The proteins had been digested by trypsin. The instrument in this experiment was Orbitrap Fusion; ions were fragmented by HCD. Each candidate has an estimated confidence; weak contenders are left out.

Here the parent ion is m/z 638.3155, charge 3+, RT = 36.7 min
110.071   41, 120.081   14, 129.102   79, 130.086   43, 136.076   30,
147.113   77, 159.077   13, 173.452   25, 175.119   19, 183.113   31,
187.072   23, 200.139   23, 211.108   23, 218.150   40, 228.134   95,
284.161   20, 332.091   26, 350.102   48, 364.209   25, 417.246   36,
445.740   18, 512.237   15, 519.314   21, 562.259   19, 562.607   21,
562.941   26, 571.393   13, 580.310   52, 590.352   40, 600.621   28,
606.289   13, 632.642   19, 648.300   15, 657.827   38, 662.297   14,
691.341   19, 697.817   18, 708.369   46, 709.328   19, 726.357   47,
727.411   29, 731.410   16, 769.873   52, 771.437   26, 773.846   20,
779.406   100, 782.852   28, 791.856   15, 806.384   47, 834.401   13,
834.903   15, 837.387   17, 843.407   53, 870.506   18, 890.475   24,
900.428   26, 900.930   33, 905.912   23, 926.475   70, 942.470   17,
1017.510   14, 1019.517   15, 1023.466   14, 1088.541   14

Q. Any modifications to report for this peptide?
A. Negative.

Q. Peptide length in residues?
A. Its length is 17 residues.

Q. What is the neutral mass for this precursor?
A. 1911.925 Da [(m/z − 1.00728) × 3].

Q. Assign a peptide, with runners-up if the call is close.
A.
1) LNFSHGTHEYHASTLAK	secure

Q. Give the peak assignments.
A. {"Imm-H": 110.071, "Imm-F": 120.081, "y1-H2O": 129.102, "y1-NH3": 130.086, "Imm-Y": 136.076, "y1": 147.113, "internal GT": 159.077, "a2": 200.139, "b2-NH3": 211.108, "y2": 218.150, "b2": 228.134, "y7++": 364.209, "y8++": 445.740, "b9++": 512.237, "y5": 519.314, "y15+++": 562.607, "y15+++ isotope": 562.941, "y6": 590.352, "y16+++": 600.621, "prec-NH3+++": 632.642, "y12++": 657.827, "b11++": 662.297, "b12++": 697.817, "y13++": 726.357, "y7": 727.411, "y14++": 769.873, "b14-H2O++": 782.852, "b14++": 791.856, "y15-H2O++": 834.401, "y15-H2O++ isotope": 834.903, "y15++": 843.407, "y8": 890.475, "y16++": 900.428, "y16++ isotope": 900.930, "y9": 1019.517, "b9": 1023.466}